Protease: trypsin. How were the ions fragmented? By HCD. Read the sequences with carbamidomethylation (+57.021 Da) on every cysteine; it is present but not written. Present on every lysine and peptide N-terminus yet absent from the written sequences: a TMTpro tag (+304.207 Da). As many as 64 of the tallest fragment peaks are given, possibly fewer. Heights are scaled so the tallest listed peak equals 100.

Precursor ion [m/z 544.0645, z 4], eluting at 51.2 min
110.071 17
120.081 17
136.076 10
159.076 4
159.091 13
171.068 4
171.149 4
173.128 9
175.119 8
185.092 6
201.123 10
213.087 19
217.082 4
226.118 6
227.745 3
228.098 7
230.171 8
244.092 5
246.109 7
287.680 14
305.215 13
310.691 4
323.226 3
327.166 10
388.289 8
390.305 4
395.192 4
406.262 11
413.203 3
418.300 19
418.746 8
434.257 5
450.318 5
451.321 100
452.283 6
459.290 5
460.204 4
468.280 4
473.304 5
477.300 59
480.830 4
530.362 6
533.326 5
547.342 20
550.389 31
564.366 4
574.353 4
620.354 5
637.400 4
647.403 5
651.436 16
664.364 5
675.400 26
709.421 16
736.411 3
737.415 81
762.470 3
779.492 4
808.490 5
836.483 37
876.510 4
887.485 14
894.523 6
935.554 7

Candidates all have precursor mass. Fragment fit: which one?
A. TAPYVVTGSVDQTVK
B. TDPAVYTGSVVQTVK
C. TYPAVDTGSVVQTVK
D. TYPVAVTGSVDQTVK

A
b and y ions with a match: 11 for A, 5 for B, 7 for C and 8 for D.

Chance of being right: 99%
Fragment ions:
* 451.321 = y1
* 550.389 = y2
* 651.436 = y3
* 779.492 = y4
* 894.523 = y5
* 406.262 = b1
* 477.300 = b2
* 574.353 = b3
* 737.415 = b4
* 836.483 = b5
* 935.554 = b6
* 762.470 = y4-NH3
* 876.510 = y5-H2O
* 459.290 = b2-H2O
* 709.421 = a4
* 808.490 = a5
* 159.076 = int(TG)
* 173.128 = int(VT-CO)
* 201.123 = int(VT)
* 228.098 = int(TGS-H2O)
* 244.092 = int(DQ)
* 246.109 = int(TGS)
* 136.076 = immonium Y
* 305.215 = intact tag